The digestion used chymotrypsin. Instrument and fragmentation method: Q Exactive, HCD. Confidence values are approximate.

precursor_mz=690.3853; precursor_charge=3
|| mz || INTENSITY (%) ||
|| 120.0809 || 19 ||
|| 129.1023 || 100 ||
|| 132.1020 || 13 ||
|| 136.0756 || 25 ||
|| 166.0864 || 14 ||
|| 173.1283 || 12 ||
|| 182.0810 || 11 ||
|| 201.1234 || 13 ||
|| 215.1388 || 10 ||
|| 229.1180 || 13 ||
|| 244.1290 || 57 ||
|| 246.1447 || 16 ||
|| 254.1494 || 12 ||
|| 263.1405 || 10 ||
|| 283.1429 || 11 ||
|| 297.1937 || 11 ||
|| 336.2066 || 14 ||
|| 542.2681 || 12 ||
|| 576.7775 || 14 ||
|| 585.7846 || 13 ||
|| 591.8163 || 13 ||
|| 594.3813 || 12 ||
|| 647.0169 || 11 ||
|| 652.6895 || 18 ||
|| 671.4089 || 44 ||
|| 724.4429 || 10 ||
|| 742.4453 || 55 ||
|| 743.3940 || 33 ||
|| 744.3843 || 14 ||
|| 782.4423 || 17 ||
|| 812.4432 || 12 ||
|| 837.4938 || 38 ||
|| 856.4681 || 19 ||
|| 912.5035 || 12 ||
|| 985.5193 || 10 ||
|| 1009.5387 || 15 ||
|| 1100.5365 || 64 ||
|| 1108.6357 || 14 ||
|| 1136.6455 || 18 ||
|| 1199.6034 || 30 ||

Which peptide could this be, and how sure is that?
RWLSAEIEDVKPAKTVNI 98%

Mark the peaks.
{"132.1020": "y1", "246.1447": "y2", "742.4453": "y7", "856.4681": "b7", "1100.5365": "b9", "1199.6034": "b10", "812.4432": "b14^2", "912.5035": "b16^2", "229.1180": "y2-17", "297.1937": "internal KPA"}